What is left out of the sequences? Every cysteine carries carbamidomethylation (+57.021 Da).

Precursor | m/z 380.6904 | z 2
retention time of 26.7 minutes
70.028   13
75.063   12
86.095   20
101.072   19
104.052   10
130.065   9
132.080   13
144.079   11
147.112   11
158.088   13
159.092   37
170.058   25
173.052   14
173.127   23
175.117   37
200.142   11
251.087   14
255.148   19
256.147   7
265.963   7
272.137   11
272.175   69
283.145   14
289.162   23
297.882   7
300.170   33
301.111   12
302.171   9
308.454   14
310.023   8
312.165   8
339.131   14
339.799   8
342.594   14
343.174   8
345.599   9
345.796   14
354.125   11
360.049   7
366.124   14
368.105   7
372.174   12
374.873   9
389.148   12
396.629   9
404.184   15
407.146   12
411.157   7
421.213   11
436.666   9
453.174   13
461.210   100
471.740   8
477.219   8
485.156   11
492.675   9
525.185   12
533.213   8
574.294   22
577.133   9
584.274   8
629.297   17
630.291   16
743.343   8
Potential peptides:
1. WLGDGGR - confident
Precursor mass error: -0.2 ppm | Share of listed intensity explained: 38% | Cleavages seen: 5 of 6 | Protein: Aconitate hydratase (acnA, I3R1X8) | Residues: 414-420 | Observed mass: 759.366 Da | Stretches of unproven order: none
Peak assignments: 461.210 [y5]; 272.175 [a2]; 159.092 [imm W]; 175.117 [y1]; 300.170 [b2]; 289.162 [y3]; 574.294 [y6]; 86.095 [imm L/I]; 404.184 [y4]; 372.174 [p-NH3++]; 272.137 [y3-NH3]

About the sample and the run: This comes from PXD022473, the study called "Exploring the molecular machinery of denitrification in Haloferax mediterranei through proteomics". The sample was obtained from Haloferax mediterranei ATCC 33500. The sample: strain: R-4 (ATCC 33500); material: membrane fraction (detergent micelles); genotype: wild type; treatment: anaerobic with 50 mM nitrate (denitrifying); time: 6 days anaerobic incubation; medium: 20% salt water with 0.5% yeast extract; extract: Triton X-100 solubilised membrane proteins; method: reversed-phase peptide LC, positive ESI QTOF, Auto MS/MS. Digested with trypsin. MS2 fragmentation method: CID.